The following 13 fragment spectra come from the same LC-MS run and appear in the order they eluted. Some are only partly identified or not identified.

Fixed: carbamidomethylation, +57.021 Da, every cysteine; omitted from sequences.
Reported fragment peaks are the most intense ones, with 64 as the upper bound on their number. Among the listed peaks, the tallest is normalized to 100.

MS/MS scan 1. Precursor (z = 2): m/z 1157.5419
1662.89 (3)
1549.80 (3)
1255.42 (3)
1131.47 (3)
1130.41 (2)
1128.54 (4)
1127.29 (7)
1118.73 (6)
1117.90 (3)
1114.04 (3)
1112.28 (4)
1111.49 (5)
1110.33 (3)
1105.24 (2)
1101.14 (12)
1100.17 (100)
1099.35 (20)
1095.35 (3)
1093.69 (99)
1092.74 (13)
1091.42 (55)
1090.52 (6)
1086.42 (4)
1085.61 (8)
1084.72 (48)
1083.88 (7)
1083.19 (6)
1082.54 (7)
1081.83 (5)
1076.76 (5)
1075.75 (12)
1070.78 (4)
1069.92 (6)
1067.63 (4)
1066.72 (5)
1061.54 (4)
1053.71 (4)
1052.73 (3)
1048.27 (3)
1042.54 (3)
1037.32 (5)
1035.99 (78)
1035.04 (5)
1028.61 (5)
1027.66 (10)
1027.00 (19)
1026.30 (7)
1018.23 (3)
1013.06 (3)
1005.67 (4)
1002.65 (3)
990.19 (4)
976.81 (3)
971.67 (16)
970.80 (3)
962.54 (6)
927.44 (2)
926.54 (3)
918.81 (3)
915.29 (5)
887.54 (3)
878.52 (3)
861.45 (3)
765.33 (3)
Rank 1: DERNHILYSNRSACYASEK as its M+1 isotope
Reliability: 0.85
Fragment ions: 1099.35 (y18^2); 1111.49 (b9-NH3); 915.29 (y8); 878.52 (b7); 861.45 (b7-NH3); 765.33 (b6)

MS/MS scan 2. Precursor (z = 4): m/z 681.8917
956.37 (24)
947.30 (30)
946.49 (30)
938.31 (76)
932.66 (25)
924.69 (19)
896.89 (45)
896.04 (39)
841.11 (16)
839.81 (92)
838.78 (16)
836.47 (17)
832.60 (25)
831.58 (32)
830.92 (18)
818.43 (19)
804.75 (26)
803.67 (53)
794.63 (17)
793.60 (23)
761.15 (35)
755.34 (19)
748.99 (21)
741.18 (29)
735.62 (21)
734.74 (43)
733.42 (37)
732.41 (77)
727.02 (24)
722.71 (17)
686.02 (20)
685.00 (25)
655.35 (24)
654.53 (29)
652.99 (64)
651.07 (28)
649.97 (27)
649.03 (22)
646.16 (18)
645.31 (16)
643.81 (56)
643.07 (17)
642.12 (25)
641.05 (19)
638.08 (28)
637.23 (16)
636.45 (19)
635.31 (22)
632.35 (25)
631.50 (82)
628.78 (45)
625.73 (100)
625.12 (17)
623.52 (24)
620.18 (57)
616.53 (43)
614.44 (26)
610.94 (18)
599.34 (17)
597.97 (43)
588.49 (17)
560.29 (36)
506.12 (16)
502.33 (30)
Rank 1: DAKKAEKLRQSLPPDLTVTEVGKKA as its M+2 isotope
Reliability: 0.98
Fragment ions: 839.81 (b15^2); 631.50 (y6); 732.41 (y7); 803.67 (y22^3); 597.97 (b16^3); 734.74 (y14^2); 896.04 (b16^2); 733.42 (y7 isotope); 560.29 (b15^3); 761.15 (y21^3); 831.58 (y8); 946.49 (b17^2); 502.33 (y5); 932.66 (y9); 685.00 (b12^2); 632.35 (y6 isotope)

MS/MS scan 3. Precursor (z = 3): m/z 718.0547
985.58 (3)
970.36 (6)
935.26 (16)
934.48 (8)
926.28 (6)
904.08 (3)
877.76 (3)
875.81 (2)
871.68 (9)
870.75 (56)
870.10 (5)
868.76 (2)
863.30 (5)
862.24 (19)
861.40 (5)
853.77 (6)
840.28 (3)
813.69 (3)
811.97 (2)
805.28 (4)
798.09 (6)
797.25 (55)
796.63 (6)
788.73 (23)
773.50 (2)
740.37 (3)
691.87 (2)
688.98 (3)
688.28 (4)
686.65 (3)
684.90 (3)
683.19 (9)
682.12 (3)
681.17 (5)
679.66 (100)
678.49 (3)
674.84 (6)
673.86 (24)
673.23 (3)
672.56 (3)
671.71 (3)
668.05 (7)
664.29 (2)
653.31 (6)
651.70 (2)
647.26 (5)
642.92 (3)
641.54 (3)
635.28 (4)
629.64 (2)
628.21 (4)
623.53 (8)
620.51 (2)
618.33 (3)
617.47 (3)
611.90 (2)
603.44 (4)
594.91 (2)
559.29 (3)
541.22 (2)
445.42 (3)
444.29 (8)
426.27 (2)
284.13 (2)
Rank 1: DPAKFPLFIHTQKRNPQN as its M+1 isotope
Reliability: 0.99
Fragment ions: 679.66 (y17^3); 870.75 (y14^2); 797.25 (y13^2); 788.73 (y13-NH3^2); 683.19 (y11-H2O^2 or y11-NH3^2); 623.53 (y15^3); 934.48 (y15^2); 985.58 (y8); 559.29 (b5); 284.13 (b3)

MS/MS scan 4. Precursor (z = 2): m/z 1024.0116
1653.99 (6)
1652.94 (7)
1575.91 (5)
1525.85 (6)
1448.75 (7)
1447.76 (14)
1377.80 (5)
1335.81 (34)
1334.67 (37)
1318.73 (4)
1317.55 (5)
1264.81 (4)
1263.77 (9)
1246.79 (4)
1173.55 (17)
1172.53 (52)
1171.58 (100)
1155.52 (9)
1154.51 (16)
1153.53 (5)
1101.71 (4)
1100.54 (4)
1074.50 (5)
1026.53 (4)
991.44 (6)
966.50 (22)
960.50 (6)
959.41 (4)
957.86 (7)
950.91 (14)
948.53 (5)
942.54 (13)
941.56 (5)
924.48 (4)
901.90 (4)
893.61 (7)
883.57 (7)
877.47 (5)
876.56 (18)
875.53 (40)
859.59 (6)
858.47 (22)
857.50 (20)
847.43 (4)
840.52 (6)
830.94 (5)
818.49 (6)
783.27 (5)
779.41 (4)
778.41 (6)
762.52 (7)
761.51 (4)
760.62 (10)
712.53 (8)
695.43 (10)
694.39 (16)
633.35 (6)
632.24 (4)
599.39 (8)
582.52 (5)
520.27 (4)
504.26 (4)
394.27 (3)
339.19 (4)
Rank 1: DKLNKLYPKYNFQSCQ as its M+1 isotope
Reliability: 0.99
Fragment ions: 1171.58 (y9); 1172.53 (y9 isotope); 875.53 (b7); 1334.67 (y10); 1335.81 (y10 isotope); 858.47 (b7-NH3); 857.50 (b7-H2O); 876.56 (b7 isotope); 1154.51 (y9-NH3); 694.39 (b6-H2O); 1447.76 (y11); 1263.77 (b10); 1155.52 (y9-NH3 isotope); 599.39 (b5); 712.53 (b6); 1652.94 (b13); 1448.75 (y11 isotope); 1653.99 (b13 isotope); 859.59 (b7-NH3 isotope); 1153.53 (y9-H2O); 1377.80 (b11); 1575.91 (y12); 783.27 (y6); 1317.55 (y10-NH3); 582.52 (b5-NH3); 1074.50 (y8); 1264.81 (b10 isotope); 1246.79 (b10-NH3); 339.19 (b3-H2O); 504.26 (y4-H2O); 1318.73 (y10-NH3 isotope); 394.27 (y3)

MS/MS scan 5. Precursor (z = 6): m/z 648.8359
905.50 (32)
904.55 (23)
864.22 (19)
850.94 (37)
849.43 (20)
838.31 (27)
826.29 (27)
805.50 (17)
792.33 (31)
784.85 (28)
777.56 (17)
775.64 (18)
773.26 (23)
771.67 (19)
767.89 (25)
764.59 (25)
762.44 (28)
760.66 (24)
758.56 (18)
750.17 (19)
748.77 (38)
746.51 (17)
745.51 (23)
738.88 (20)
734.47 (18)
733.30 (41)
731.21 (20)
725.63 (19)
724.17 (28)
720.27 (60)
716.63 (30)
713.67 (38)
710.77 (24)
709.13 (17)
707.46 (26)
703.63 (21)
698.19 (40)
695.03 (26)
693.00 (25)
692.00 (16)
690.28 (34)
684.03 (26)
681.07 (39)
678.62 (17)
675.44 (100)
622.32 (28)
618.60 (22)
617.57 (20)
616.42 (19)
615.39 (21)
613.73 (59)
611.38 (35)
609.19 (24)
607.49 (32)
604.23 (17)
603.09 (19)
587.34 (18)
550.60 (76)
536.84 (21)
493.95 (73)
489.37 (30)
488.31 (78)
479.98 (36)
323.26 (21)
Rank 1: DAQHARVAHIPIEEKQEDSEKEGNIKEAFVPPKF as its M+1 isotope
Reliability: 0.90
Fragment ions: 488.31 (y4); 550.60 (b10^2); 493.95 (b9^2); 690.28 (b18^3); 489.37 (y4 isotope); 849.43 (b8); 587.34 (y5); 805.50 (y7)

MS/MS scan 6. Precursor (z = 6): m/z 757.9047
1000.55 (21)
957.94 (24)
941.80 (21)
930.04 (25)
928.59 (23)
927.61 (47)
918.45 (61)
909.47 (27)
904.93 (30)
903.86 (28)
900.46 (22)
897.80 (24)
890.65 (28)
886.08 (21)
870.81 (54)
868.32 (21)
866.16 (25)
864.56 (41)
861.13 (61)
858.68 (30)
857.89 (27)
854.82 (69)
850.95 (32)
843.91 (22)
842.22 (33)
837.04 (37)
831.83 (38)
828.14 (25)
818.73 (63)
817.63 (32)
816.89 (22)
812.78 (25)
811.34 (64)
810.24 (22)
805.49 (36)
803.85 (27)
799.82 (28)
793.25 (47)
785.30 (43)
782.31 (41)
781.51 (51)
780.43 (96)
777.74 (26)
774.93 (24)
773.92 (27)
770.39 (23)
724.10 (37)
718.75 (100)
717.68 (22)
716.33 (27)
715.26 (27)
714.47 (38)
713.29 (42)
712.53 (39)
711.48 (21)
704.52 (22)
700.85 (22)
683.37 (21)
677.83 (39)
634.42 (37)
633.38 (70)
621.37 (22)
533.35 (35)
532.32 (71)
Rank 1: DTFKEPTQRSAARKTVKKTFEEKYQSGKSAWFFTPLRF as its M+1 isotope
Reliability: 0.85
Fragment ions: 780.43 (y6); 532.32 (y4); 633.38 (y5); 781.51 (y6 isotope); 927.61 (y7); 634.42 (y5 isotope); 928.59 (y7 isotope); 621.37 (b5)

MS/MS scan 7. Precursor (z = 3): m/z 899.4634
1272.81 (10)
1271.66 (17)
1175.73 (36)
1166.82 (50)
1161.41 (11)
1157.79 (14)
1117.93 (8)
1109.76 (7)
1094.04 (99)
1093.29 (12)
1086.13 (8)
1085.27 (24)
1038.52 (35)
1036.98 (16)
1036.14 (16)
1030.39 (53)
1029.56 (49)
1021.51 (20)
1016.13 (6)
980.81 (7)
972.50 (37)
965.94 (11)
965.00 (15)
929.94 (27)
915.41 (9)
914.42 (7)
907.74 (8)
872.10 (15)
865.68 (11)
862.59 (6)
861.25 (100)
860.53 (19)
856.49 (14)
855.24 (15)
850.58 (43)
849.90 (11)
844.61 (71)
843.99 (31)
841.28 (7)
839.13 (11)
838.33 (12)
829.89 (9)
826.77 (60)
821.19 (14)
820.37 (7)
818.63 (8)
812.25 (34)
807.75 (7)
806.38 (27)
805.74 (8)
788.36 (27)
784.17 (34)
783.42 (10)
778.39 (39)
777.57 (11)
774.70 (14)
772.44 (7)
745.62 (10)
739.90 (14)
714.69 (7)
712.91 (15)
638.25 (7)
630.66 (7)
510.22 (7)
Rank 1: DKGRLSKEEIDRMVAEAEKYKAE as its M+1 isotope
Reliability: 0.90
Fragment ions: 1094.04 (b19^2); 826.77 (y14^2 or b21^3); 1029.56 (b18^2); 1038.52 (y9); 784.17 (b20^3); 929.94 (b16^2); 1021.51 (y9-NH3); 1271.66 (b11); 712.91 (y12^2); 965.00 (b17^2); 838.33 (y7); 1272.81 (b11 isotope); 829.89 (b14^2); 638.25 (y5); 510.22 (y4); 714.69 (b12^2); 914.42 (b8)

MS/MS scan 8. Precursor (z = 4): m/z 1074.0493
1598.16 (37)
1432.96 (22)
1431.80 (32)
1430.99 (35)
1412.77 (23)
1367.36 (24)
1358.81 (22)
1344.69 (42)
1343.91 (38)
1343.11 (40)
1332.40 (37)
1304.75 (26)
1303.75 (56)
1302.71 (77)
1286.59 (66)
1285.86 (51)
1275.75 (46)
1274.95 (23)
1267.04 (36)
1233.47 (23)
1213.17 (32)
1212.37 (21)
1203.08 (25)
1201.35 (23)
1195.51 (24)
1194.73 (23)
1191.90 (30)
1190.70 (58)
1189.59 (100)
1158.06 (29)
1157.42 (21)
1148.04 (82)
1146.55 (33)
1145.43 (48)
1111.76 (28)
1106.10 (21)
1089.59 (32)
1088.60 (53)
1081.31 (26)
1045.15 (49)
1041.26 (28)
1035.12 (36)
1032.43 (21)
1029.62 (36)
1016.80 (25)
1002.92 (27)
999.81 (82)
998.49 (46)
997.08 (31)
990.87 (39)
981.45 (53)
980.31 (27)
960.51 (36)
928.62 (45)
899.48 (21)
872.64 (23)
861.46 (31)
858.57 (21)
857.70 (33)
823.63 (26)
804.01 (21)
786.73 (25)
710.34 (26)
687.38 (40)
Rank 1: DLSSGHLLHHTLGTHDFEYQMEIAKKLTCAAVAIKRAE as its M+2 isotope
Reliability: 0.90
Other possibilities: DLSSGHLLHHTLGTHDFEYQ(+0.98)MEIAKKLTCAAVAIKRAE as its M+1 isotope (confidence 0.10)
Fragment ions (first sequence): 1189.59 (y11); 1148.04 (y20^2); 1302.71 (y12); 1190.70 (y11 isotope); 1303.75 (y12 isotope); 1088.60 (y10); 1285.86 (y22^2); 928.62 (y9); 687.38 (y6); 1343.11 (y23^2); 1598.16 (y28^2); 1035.12 (b27^3); 960.51 (b9); 1430.99 (y13 or b25^2); 857.70 (y22^3 or y8); 1089.59 (y10 isotope); 861.46 (b16^2); 710.34 (b7); 1081.31 (b19^2); 1367.36 (b24^2); 1412.77 (y13-H2O); 1194.73 (y31^3); 1274.95 (b22^2); 1212.37 (y21^2); 804.01 (b15^2)

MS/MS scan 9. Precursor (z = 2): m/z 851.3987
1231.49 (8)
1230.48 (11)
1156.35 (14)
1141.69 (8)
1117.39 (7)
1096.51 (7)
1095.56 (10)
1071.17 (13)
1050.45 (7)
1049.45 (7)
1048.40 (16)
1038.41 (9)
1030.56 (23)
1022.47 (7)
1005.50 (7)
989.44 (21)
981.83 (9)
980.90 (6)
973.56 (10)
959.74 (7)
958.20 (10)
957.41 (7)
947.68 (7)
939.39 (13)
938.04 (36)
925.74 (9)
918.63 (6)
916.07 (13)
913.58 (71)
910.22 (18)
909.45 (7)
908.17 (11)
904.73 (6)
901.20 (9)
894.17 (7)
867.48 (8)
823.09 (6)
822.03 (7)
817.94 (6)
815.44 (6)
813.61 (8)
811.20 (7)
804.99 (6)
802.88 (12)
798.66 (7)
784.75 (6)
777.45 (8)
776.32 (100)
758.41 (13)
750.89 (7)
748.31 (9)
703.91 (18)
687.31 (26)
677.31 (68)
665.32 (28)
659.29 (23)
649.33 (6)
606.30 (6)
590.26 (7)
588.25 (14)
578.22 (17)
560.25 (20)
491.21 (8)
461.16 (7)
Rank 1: not identified

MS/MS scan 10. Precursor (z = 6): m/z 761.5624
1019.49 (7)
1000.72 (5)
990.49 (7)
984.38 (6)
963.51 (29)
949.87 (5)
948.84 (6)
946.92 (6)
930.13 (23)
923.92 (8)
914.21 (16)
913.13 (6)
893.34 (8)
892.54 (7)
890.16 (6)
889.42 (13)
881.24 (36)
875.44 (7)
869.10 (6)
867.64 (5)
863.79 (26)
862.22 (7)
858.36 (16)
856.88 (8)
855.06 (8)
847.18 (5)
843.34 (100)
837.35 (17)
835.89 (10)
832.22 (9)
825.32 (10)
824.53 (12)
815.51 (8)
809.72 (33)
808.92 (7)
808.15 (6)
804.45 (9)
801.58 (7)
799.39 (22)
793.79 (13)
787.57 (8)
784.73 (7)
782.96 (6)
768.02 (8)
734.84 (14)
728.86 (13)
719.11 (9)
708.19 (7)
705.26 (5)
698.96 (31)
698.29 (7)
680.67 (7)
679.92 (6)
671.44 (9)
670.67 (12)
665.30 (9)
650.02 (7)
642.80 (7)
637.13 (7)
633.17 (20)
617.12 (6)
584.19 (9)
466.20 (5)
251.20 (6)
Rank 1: DYITKM(+15.99)PEHQKNIYFITGESKQAVENSPFLEIFRAKKF as its M+1 isotope
Reliability: 0.75
Other possibilities: DYITKM(+15.99)PEHQKNIYFITGESKQAVEN(+0.98)SPFLEIFRAKKF (confidence 0.10)
Fragment ions (first sequence): 863.79 (y14^2); 889.42 (b14^2); 892.54 (y7-NH3)

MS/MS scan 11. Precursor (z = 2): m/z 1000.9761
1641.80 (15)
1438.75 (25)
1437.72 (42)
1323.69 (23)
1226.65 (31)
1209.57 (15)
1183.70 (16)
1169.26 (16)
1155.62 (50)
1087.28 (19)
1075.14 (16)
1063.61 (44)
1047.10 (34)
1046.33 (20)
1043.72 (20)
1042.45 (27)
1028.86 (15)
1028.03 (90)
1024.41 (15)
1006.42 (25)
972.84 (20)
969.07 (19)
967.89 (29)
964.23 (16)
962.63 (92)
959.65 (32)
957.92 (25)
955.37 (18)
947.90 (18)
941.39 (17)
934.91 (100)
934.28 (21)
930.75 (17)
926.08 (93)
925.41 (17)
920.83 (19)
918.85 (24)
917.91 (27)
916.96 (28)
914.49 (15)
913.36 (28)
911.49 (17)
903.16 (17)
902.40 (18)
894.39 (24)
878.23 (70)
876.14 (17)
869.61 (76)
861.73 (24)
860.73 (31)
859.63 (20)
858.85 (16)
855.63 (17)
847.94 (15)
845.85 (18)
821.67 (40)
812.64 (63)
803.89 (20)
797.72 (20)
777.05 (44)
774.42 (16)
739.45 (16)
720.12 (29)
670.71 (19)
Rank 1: DSVESANAAIEHVNGM(+15.99)LLN as its M+1 isotope
Reliability: 0.99
Fragment ions: 1155.62 (y10); 1437.72 (b14); 821.67 (b16^2); 1226.65 (y11); 913.36 (y8); 1042.45 (y9); 1438.75 (b14 isotope); 1323.69 (b13); 941.39 (b10-NH3); 774.42 (b8); 1641.80 (b16); 914.49 (y8 isotope); 1209.57 (y11-NH3)

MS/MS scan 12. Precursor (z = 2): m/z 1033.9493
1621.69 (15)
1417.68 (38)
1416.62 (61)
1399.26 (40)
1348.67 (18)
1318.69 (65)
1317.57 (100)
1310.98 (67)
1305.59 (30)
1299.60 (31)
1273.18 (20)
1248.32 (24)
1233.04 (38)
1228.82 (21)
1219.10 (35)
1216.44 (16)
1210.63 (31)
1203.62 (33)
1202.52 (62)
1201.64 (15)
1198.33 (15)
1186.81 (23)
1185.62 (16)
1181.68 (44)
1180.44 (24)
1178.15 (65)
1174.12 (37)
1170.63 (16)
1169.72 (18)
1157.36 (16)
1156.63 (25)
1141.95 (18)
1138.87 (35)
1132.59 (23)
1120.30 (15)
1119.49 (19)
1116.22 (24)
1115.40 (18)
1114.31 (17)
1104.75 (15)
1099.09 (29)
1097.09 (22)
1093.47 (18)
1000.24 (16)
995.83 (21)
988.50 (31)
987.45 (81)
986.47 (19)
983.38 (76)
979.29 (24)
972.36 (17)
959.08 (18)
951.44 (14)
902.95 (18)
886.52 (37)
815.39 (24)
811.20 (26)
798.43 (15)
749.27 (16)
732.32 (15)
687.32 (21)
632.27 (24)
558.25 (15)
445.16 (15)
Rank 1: DFNSWVDSQTAQELASHM as its M+1 isotope
Reliability: 0.99
Fragment ions: 1317.57 (y12); 987.45 (y9); 1318.69 (y12 isotope); 1202.52 (y11); 1416.62 (y13); 1417.68 (y13 isotope); 886.52 (y8); 1203.62 (y11 isotope); 988.50 (y9 isotope); 1180.44 (b10); 815.39 (y7); 632.27 (b5-H2O); 687.32 (y6); 1115.40 (y10); 959.08 (b17^2); 749.27 (b6); 732.32 (b6-NH3); 445.16 (y4); 1621.69 (b14); 558.25 (y5); 798.43 (y7-NH3); 951.44 (b8)

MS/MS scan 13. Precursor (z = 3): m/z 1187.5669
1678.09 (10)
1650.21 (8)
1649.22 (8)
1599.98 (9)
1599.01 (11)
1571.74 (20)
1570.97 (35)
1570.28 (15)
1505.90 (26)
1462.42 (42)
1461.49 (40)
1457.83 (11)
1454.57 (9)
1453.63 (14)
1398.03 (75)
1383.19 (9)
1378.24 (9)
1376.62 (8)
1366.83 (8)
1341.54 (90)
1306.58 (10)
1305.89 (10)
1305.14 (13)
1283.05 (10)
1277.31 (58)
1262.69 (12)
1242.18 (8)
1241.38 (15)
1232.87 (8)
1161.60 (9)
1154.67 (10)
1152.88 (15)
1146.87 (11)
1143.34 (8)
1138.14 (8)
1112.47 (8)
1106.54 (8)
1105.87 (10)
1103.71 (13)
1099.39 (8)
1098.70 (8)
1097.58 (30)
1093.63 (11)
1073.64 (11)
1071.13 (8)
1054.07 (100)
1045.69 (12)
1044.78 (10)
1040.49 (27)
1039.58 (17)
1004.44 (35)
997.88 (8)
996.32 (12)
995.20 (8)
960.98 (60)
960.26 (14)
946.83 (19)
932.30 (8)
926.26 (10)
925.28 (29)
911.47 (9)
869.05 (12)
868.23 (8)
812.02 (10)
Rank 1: DEPN(+0.98)QGRYITYRELLASVSQCAGALQSMGVGMG as its M+1 isotope
Reliability: 0.70
Other possibilities: DEPNQ(+0.98)GRYITYRELLASVSQCAGALQSMGVGMG as its M+1 isotope (confidence 0.15)
Fragment ions (first sequence): 1054.07 (b18^2); 1341.54 (b24^2); 1398.03 (b25^2); 960.98 (b16^2); 1277.31 (b22^2); 1461.49 (b26^2); 1004.44 (b17^2); 1570.97 (b28^2); 1097.58 (b19^2); 1453.63 (y15); 869.05 (b14^2); 1454.57 (y15 isotope); 1161.60 (b20^2); 932.30 (b25^3 or y10-H2O); 1232.87 (b21-H2O^2); 1366.83 (y14)

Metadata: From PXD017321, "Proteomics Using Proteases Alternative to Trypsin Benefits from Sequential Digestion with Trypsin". The sample was obtained from Schizosaccharomyces pombe OY26. Recorded for this sample: strain: oy26; material: whole cell lysate; extract: in-gel digest with AspN. Digestion enzyme: Asp-N. Fragmentation: CID; instrument: LTQ Orbitrap Elite. Low-resolution MS/MS; allow 0.5 m/z on fragment masses.